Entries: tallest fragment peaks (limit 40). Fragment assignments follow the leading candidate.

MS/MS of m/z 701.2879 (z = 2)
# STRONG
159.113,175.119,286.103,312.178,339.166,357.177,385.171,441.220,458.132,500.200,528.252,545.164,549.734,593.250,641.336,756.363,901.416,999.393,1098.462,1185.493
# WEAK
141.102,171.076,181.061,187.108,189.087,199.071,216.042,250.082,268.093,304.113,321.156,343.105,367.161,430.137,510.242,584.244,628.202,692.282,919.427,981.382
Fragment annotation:
y(1)	175.119
y(2)	312.178
y(3)	441.220
y(4)	528.252
y(5)	641.336
y(6)	756.363
y(7)	999.393
y(7)++	500.200
y(8)	1098.462
y(8)++	549.734
y(9)	1185.493
y(9)++	593.250
b(3)	304.113
y(4)-H2O	510.242
y(7)-H2O	981.382
y(9)-H2O++	584.244
b(2)-H2O	199.071
b(3)-H2O	286.103
b(4)-H2O	385.171
b(5)-H2O	628.202
a(2)	189.087
parent-H2O++	692.282
int SV-CO	159.113
int SV	187.108
int VY[Phospho]	343.105
int SVY[Phospho]	430.137
int VY[Phospho]D	458.132
int SVY[Phospho]D	545.164
Y(ph) immonium	216.042
Proposed peptide: ESSVY[Phospho]DISEHR
Probability correct: 99%
Runners-up: none
Modifications: phosphorylation on Y5 | Chemical formula: C55H85N16O25P | Theoretical neutral mass: 1400.5609 Da | Stretches of unproven order: E1-S2

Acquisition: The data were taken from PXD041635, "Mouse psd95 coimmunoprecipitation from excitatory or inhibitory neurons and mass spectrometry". Organism: Mus musculus. The sample: genotype: PSD95-GFP knock-in, Cre in CaMKII excitatory neurons; neuron type: excitatory; extract: GFP nanobody pull-down of PSD95 complexes. Enzyme: trypsin. Instrument: LTQ (fragmentation by HCD).